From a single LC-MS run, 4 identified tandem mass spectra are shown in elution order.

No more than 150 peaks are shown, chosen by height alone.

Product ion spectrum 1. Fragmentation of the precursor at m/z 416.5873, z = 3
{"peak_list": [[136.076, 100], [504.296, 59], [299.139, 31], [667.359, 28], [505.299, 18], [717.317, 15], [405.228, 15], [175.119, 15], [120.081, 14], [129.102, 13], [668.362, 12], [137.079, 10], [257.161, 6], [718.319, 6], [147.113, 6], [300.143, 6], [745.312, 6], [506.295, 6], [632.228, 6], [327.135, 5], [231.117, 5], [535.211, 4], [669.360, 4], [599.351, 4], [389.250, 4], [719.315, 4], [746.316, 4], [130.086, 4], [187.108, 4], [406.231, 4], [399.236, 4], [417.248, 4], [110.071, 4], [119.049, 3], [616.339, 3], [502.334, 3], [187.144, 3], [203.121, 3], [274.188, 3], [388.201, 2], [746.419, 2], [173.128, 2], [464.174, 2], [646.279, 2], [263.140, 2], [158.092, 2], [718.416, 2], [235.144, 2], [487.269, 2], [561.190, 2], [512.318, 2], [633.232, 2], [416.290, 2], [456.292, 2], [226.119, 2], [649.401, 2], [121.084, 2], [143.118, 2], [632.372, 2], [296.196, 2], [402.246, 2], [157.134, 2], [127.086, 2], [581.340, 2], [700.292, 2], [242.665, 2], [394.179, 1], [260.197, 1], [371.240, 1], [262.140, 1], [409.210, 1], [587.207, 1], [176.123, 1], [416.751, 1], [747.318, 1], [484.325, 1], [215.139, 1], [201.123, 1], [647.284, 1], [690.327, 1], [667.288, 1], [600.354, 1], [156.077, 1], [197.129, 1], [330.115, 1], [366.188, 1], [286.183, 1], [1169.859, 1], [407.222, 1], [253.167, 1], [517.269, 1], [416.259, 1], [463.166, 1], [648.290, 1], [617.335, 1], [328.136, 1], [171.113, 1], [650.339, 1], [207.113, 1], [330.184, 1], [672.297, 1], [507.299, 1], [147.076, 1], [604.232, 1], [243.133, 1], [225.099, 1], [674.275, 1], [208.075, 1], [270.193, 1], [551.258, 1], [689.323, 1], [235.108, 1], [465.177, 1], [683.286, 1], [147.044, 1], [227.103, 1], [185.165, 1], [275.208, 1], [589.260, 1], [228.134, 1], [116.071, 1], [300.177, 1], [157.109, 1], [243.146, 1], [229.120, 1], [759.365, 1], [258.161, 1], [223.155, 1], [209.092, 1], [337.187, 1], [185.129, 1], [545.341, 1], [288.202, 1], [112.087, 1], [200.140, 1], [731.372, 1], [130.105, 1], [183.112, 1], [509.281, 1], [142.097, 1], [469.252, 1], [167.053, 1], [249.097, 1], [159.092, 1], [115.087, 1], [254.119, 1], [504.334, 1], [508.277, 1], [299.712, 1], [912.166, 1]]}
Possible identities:
1. LRELSFLNKK: fairly high, 90%
Bond coverage: 8 of 9
Peaks accounted for: 112.087 is Imm-R-NH3 | 120.081 is Imm-F | 121.084 is Imm-F 13C | 127.086 is b_2-NH3^2+ | 129.102 is y_1-H2O | 130.086 is y_1-NH3 | 130.105 is y_1-H2O 13C | 147.113 is y_1 | 253.167 is b_2-NH3 | 270.193 is b_2 | 275.208 is y_2 | 300.177 is b_5^2+ | 371.240 is a_3 | 389.250 is y_3 | 399.236 is b_3 | 484.325 is y_4-H2O | 502.334 is y_4 | 512.318 is b_4 | 581.340 is b_5-H2O | 599.351 is b_5 | 600.354 is b_5 13C | 632.372 is y_5-NH3 | 649.401 is y_5 | 746.419 is b_6

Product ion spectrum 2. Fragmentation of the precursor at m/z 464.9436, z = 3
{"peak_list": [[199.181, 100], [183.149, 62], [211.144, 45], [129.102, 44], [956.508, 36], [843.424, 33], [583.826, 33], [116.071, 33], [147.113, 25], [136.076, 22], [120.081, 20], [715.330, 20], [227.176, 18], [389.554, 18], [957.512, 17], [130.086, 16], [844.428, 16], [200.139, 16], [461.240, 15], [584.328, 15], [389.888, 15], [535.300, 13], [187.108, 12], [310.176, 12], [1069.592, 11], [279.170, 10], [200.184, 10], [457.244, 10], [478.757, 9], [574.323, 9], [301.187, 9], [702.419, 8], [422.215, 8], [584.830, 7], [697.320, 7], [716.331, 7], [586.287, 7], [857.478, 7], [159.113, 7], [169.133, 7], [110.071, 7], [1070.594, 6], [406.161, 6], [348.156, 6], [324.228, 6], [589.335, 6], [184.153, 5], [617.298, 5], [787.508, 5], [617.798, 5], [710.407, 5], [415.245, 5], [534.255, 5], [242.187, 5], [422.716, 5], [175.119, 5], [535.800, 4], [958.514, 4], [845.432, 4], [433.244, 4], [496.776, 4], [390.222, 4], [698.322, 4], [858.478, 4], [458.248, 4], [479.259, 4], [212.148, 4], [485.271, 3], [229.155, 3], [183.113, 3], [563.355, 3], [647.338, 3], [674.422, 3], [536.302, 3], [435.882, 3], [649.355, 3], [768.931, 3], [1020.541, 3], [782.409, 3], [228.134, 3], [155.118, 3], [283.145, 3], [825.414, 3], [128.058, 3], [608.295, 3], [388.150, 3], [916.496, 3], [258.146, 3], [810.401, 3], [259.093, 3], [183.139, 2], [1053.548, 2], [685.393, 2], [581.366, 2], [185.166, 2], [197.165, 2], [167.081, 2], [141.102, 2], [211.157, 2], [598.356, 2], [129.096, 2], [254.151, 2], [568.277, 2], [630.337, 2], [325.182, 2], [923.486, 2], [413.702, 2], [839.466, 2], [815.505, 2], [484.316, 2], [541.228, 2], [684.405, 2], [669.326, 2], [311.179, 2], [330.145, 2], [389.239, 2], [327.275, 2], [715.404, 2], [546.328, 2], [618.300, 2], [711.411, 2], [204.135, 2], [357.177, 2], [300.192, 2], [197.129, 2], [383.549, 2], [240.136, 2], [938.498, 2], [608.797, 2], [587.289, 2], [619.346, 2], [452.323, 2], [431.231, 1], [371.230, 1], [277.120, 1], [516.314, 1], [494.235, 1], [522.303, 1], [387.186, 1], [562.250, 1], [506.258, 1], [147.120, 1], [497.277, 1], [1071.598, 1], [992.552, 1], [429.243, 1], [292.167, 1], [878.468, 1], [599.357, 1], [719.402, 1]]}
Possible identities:
1. LIPLIKEEFYK: high, 99%
Bond coverage: 9 of 10
Peaks accounted for: 120.081 is Imm-F | 129.102 is y_1-H2O | 130.086 is y_1-NH3 | 136.076 is Imm-Y | 147.113 is y_1 | 183.149 is int. IP-CO | 184.153 is int. IP-CO 13C | 199.181 is a_2 | 200.184 is a_2 13C | 211.144 is int. IP | 212.148 is int. IP 13C | 227.176 is b_2 | 242.187 is int. IK | 259.093 is int. EE | 277.120 is int. EF | 292.167 is y_2-H2O | 310.176 is y_2 | 311.179 is y_2 13C | 324.228 is b_3 | 371.230 is int. IKE | 387.186 is int. KEE | 388.150 is int. EEF-H2O | 389.554 is y_9^3+ | 389.888 is y_9^3+ 13C | 390.222 is y_9^3+ 13C2 | 406.161 is int. EEF | 413.702 is y_6-NH3^2+ | 422.215 is y_6^2+ | 422.716 is y_6^2+ 13C | 452.323 is int. PLIK | 457.244 is y_3 | 458.248 is y_3 13C | 478.757 is y_7^2+ | 479.259 is y_7^2+ 13C | 484.316 is int. LIKE | 534.255 is int. KEEF | 535.300 is y_8^2+ | 535.800 is y_8^2+ 13C | 536.302 is y_8^2+ 13C2 | 568.277 is y_4-H2O | 581.366 is int. PLIKE | 583.826 is y_9^2+ | 584.328 is y_9^2+ 13C | 584.830 is y_9^2+ 13C2 | 586.287 is y_4 | 587.289 is y_4 13C | 697.320 is y_5-H2O | 698.322 is y_5-H2O 13C | 710.407 is int. PLIKEE | 711.411 is int. PLIKEE 13C | 715.330 is y_5 | 716.331 is y_5 13C | 825.414 is y_6-H2O | 843.424 is y_6 | 844.428 is y_6 13C | 845.432 is y_6 13C2 | 938.498 is y_7-H2O | 956.508 is y_7 | 957.512 is y_7 13C | 958.514 is y_7 13C2 | 1069.592 is y_8 | 1070.594 is y_8 13C | 1071.598 is y_8 13C2
Probable second peptide in the scan: KENLIFPYLEK/3 at m/z 465.26, with 258.146 is b_2 | 389.239 is y_3 | 485.271 is b_4 | 598.356 is b_5 | 649.355 is y_5

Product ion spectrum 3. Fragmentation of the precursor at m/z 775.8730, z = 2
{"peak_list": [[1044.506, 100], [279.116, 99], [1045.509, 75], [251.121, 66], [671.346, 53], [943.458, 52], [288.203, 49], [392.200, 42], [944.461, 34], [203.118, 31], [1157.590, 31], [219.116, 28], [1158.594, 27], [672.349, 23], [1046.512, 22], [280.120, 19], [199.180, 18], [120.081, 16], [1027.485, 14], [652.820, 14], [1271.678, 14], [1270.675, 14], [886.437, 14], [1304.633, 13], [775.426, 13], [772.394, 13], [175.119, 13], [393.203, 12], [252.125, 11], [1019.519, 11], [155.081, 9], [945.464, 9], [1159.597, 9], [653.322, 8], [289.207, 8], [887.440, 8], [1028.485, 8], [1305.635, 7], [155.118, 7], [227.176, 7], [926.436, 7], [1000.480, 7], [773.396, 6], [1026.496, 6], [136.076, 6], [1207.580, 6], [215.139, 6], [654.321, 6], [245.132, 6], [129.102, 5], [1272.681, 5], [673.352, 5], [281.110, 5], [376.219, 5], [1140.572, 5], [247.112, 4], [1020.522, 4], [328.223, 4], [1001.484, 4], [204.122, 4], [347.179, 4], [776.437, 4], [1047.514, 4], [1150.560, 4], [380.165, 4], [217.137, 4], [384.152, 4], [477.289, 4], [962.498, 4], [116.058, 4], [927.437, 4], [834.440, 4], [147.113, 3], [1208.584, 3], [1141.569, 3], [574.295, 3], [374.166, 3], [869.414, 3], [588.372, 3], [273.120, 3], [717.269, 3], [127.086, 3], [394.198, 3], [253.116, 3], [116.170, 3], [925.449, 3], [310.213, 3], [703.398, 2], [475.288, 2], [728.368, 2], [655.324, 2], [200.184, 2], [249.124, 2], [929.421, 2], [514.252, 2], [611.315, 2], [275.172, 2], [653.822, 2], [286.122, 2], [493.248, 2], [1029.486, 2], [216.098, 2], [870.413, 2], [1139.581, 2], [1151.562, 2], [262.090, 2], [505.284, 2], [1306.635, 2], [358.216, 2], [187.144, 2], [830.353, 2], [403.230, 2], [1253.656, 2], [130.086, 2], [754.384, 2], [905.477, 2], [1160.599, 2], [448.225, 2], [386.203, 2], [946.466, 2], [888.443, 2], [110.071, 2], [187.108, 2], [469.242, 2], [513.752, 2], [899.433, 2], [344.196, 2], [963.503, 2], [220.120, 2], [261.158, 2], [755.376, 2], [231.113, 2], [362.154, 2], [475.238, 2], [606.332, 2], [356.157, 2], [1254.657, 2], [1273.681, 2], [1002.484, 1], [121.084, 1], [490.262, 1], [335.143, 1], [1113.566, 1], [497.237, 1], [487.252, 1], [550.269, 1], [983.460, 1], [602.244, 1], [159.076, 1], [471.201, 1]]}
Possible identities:
1. M[Oxidation]VPGMGGAMDLVTGAK: fairly high, 90%
Bond coverage: 13 of 15
Peaks accounted for: 129.102 is y_1-H2O | 130.086 is y_1-NH3 | 147.113 is y_1 | 219.116 is a_2 | 220.120 is a_2 13C | 247.112 is b_2 | 275.172 is y_3 | 376.219 is y_4 | 475.288 is y_5 | 588.372 is y_6 | 652.820 is y_14^2+ | 653.322 is y_14^2+ 13C | 653.822 is y_14^2+ 13C2 | 703.398 is y_7 | 834.440 is y_8 | 905.477 is y_9 | 962.498 is y_10 | 963.503 is y_10 13C | 1019.519 is y_11 | 1020.522 is y_11 13C | 1150.560 is y_12 | 1151.562 is y_12 13C | 1207.580 is y_13 | 1208.584 is y_13 13C | 1304.633 is y_14 | 1305.635 is y_14 13C | 1306.635 is y_14 13C2
Probable second peptide in the scan: FMLITGNTPGNDLR/2 at m/z 774.90, with 175.119 is y_1 | 279.116 is b_2 | 288.203 is y_2 | 392.200 is b_3 | 403.230 is y_3 | 505.284 is b_4 | 574.295 is y_5 | 606.332 is b_5 | 671.346 is y_6 | 772.394 is y_7 | 886.437 is y_8 | 943.458 is y_9 | 1044.506 is y_10 | 1157.590 is y_11 | 1270.675 is y_12

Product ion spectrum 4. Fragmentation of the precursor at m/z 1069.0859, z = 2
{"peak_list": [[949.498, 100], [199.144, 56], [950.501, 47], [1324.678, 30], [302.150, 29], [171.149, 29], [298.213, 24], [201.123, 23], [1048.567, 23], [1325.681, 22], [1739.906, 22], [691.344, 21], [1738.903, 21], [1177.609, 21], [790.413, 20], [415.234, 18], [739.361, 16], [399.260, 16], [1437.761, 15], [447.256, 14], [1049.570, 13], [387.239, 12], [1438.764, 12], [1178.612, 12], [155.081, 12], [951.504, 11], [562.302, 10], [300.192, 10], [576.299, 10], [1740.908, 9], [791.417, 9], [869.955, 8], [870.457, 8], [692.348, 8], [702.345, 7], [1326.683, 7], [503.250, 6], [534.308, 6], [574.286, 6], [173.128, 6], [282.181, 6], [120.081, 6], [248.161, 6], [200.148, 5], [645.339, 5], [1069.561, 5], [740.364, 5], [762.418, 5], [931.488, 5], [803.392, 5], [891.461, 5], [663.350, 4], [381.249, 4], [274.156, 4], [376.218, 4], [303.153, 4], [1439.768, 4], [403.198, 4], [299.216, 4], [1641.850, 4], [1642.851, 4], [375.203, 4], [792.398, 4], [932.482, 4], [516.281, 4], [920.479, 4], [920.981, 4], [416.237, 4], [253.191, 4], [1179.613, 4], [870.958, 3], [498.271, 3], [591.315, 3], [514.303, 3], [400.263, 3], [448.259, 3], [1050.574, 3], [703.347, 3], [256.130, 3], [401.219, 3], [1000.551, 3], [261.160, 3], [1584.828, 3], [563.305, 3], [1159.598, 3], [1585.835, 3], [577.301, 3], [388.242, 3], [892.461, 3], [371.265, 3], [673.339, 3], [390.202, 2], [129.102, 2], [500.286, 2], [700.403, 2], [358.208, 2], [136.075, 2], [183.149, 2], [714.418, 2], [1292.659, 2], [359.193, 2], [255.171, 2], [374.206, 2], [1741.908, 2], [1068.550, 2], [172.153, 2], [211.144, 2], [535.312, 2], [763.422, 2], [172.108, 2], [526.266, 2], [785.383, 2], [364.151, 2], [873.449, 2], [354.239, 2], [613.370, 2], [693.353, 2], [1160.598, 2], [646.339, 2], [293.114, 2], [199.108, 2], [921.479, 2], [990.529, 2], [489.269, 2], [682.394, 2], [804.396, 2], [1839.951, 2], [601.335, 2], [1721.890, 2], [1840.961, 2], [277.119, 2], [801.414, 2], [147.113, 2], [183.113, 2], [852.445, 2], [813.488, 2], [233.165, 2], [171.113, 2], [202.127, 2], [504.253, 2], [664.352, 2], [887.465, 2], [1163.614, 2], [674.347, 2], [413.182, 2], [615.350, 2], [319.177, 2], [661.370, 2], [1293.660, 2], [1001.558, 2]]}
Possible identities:
1. VVVTPGFLFEVPIYEAQTK: high, 99%
Bond coverage: 17 of 18
Peaks accounted for: 120.081 is Imm-F | 129.102 is y_1-H2O | 136.075 is Imm-Y | 147.113 is y_1 | 155.081 is int. PG | 171.113 is int. TP-CO | 171.149 is a_2 | 172.153 is a_2 13C | 173.128 is int. VT-CO | 183.113 is int. VT-H2O | 183.149 is int. PI-CO | 199.108 is int. TP | 199.144 is b_2 | 200.148 is b_2 13C | 201.123 is int. VT | 202.127 is int. VT 13C | 211.144 is int. PI | 233.165 is int. FL-CO | 248.161 is y_2 | 256.130 is int. TPG | 261.160 is int. FL | 277.119 is int. FE | 282.181 is int. VVT-H2O | 293.114 is int. YE | 298.213 is b_3 | 299.216 is b_3 13C | 300.192 is int. VVT | 302.150 is int. PGF | 303.153 is int. PGF 13C | 358.208 is y_3-H2O | 359.193 is y_3-NH3 | 364.151 is int. YEA | 371.265 is a_4 | 374.206 is int. PIY | 376.218 is y_3 | 381.249 is b_4-H2O | 390.202 is int. LFE | 399.260 is b_4 | 400.263 is b_4 13C | 403.198 is int. TPGF | 415.234 is int. PGFL | 416.237 is int. PGFL 13C | 447.256 is y_4 | 448.259 is y_4 13C | 489.269 is int. LFEV | 503.250 is int. PIYE | 504.253 is int. PIYE 13C | 562.302 is int. PGFLF | 563.305 is int. PGFLF 13C | 574.286 is int. PIYEA | 576.299 is y_5 | 577.301 is y_5 13C | 682.394 is b_7-H2O | 691.344 is int. PGFLFE | 692.348 is int. PGFLFE 13C | 693.353 is int. PGFLFE 13C2 | 700.403 is b_7 | 702.345 is int. PIYEAQ | 703.347 is int. PIYEAQ 13C | 739.361 is y_6 | 740.364 is y_6 13C | 813.488 is b_8 | 852.445 is y_7 | 869.955 is y_15^2+ | 870.457 is y_15^2+ 13C | 870.958 is y_15^2+ 13C2 | 920.479 is y_16^2+ | 920.981 is y_16^2+ 13C | 921.479 is y_16^2+ 13C2 | 931.488 is y_8-H2O | 949.498 is y_8 | 950.501 is y_8 13C | 951.504 is y_8 13C2 | 1048.567 is y_9 | 1049.570 is y_9 13C | 1050.574 is y_9 13C2 | 1159.598 is y_10-H2O | 1160.598 is y_10-H2O 13C | 1177.609 is y_10 | 1178.612 is y_10 13C | 1179.613 is y_10 13C2 | 1324.678 is y_11 | 1325.681 is y_11 13C | 1326.683 is y_11 13C2 | 1437.761 is y_12 | 1438.764 is y_12 13C | 1439.768 is y_12 13C2 | 1584.828 is y_13 | 1585.835 is y_13 13C | 1641.850 is y_14 | 1642.851 is y_14 13C | 1721.890 is y_15-NH3 | 1738.903 is y_15 | 1739.906 is y_15 13C | 1740.908 is y_15 13C2 | 1741.908 is y_15 13C3 | 1839.951 is y_16 | 1840.961 is y_16 13C

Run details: Proteins were cut into peptides with trypsin. For these measurements the instrument was Orbitrap Exploris 480 and fragmentation was done by HCD.